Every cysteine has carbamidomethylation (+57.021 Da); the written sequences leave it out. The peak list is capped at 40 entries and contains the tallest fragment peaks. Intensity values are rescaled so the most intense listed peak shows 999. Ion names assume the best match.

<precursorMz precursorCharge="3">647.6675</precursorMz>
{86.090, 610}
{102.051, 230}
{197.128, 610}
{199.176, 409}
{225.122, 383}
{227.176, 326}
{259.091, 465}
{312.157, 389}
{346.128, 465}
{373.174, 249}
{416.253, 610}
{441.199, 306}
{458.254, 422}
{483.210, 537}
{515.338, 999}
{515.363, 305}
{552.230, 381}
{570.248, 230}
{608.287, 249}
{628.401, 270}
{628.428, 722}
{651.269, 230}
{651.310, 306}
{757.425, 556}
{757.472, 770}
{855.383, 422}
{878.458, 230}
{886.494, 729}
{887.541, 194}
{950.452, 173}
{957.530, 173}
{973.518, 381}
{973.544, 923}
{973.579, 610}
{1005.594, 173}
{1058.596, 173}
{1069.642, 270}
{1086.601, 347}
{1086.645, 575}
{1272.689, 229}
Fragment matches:
197.13: a2
225.12: b2
346.13: int EES
373.17: int SVDA
483.21: b4
515.34: y4
552.23: b5-H2O
570.25: b5
628.43: y5
651.31: b6-H2O
757.47: y6
855.38: b8
886.49: y7
950.45: b9-H2O
973.54: y8
1086.60: y9
1272.69: y11
Candidate sequences:
1. [-17.0265]-QLEESVDALSEELVQLR - 0.99
Modifications: cyclisation to pyroglutamate on the N-terminus
Share of listed intensity explained: 51%
Bonds covered: 10 of 16
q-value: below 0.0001
Taxon: Homo sapiens
Measured neutral mass: 1939.981 Da

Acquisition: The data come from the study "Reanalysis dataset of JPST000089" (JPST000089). The sample analysed here came from Homo sapiens. Experimental condition: strain: TIG-120; material: dermal fibroblast cells. enzyme=trypsin. The measurements were made on TripleTOF 5600.